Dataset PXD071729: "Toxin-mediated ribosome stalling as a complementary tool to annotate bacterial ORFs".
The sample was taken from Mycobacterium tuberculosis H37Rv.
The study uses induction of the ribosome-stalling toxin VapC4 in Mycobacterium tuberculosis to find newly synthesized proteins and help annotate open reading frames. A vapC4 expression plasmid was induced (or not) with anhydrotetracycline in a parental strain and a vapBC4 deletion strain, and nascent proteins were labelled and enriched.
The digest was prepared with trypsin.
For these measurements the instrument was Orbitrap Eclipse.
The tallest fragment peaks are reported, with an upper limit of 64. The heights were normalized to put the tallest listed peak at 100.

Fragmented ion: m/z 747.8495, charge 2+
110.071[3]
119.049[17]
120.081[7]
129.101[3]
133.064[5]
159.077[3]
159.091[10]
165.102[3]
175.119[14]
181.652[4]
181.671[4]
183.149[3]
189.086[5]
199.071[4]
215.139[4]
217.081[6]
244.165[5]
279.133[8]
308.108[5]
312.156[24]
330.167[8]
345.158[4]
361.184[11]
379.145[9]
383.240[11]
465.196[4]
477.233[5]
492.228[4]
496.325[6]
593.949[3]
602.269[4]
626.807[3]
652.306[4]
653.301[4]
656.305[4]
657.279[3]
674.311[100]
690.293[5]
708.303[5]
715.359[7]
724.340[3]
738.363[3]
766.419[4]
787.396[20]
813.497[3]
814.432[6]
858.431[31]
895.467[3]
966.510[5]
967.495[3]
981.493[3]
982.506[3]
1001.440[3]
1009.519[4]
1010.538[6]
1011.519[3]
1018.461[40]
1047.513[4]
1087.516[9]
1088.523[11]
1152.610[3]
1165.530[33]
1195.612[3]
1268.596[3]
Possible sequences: {"DTIFC(cam)AIPTDADR": 0.99}
Error: +1.6 ppm; Explained intensity: 65%; Source protein: Propanal dehydrogenase (CoA-propanoylating) (hsaG, P9WQH3); Residues: 204-216; Order taken from the database: D1-T2, P8-D10, A11-D12
Matched peaks: 120.081 = immonium F | 175.119 = y1 | 189.086 = a2 | 199.071 = b2-H2O | 215.139 = internal TI | 217.081 = b2 | 308.108 = internal FC(cam) | 312.156 = b3-H2O | 330.167 = b3 | 345.158 = internal C(cam)AI | 361.184 = y3 | 379.145 = internal FC(cam)A | 477.233 = b4 | 492.228 = internal IFC(cam)A | 656.305 = y6-H2O | 657.279 = y6-NH3 | 674.311 = y6 | 690.293 = b6-H2O | 708.303 = b6 | 787.396 = y7 | 858.431 = y8 | 1001.440 = y9-NH3 | 1018.461 = y9 | 1165.530 = y10
Likely interfering peptide: ARC(cam)DVLVSADWAESNLHAPK, 3+, precursor 747.04. Ions: 244.165 = y2 | 602.269 = b5 | 715.359 = b6 | 766.419 = y7 | 895.467 = y8 | 1087.516 = b10